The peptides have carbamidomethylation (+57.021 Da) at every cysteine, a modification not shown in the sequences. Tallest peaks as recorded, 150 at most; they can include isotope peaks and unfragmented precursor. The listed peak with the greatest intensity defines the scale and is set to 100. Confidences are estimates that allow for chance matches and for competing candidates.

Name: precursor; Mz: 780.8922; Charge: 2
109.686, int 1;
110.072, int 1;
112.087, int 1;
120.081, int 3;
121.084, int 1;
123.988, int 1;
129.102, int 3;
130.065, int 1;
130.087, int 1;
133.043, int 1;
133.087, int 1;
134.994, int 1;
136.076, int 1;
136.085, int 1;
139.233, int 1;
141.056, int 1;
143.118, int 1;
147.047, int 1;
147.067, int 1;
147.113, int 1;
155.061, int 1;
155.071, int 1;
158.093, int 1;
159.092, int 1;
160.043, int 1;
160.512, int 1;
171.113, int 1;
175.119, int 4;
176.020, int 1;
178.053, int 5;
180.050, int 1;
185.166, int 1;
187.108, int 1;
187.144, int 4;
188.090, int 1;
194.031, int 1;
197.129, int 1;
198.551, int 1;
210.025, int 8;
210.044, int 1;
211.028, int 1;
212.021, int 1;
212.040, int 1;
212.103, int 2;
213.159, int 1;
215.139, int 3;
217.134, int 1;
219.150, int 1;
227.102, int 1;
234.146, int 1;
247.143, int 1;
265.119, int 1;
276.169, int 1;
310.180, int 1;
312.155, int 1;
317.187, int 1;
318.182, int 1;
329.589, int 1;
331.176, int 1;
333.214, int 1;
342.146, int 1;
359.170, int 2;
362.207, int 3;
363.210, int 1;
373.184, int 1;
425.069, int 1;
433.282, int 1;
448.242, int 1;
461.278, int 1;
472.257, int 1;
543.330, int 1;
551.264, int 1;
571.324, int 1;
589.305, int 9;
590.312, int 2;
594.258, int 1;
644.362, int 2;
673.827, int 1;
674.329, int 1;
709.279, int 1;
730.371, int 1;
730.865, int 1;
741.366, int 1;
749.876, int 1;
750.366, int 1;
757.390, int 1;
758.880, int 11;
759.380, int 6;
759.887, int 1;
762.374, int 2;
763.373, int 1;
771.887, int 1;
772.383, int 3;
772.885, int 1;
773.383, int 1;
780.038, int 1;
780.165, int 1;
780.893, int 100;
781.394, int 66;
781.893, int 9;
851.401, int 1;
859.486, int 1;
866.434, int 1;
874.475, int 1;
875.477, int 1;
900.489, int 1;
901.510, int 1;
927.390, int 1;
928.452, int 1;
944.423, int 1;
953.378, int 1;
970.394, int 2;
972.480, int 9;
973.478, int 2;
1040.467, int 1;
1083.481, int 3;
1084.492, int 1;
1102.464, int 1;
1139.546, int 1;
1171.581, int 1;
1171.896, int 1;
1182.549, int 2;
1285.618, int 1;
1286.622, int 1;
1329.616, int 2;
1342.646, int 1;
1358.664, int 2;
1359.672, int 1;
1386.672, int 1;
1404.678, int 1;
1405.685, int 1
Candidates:
1) TLFVINFDAQNTR with a sodium ion in place of a proton (+21.982 Da); the site is not settled 90%
Neutral mass: 1559.770 Da
Interpreted peaks:
immonium R-17	112.087
immonium F	120.081
immonium F 13C	121.084
y1-17	158.093
y1	175.119
internal VI-28	185.166
a2	187.144
b2-18	197.129
internal VI	213.159
b2	215.139
internal FV-28	219.150
internal FV	247.143
y2	276.169
b3	362.207
b3 13C	363.210
y3-17	373.184
a4	433.282
b4	461.278
y5	589.305
y5 13C	590.312
y11^2+	673.827
y11^2+ 13C	674.329
y6-17	709.279
y12^2+	730.371
prec-18^2+	771.887
prec-17^2+	772.383
prec-17^2+ 13C	772.885
prec-17^2+ 13C2	773.383
prec^2+	780.893
prec^2+ 13C	781.394
prec^2+ 13C2	781.893
y8-17	970.394
b8	972.480
b8 13C	973.478
y9-17	1083.481
y9-17 13C	1084.492
b10	1171.581
y10-17	1182.549
b11	1285.618
b11 13C	1286.622
y11-17	1329.616
b12	1386.672

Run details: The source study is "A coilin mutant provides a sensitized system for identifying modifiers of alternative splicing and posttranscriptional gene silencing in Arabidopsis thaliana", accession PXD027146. Sample organism: Arabidopsis thaliana. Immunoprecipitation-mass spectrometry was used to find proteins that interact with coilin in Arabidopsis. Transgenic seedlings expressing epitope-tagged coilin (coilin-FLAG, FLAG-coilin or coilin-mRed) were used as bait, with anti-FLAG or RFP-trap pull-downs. The sample: strain: Col-0; material: seedlings; time: 2 weeks old. Protein digestion was performed with trypsin. MS instrument: Q Exactive | fragmentation: HCD.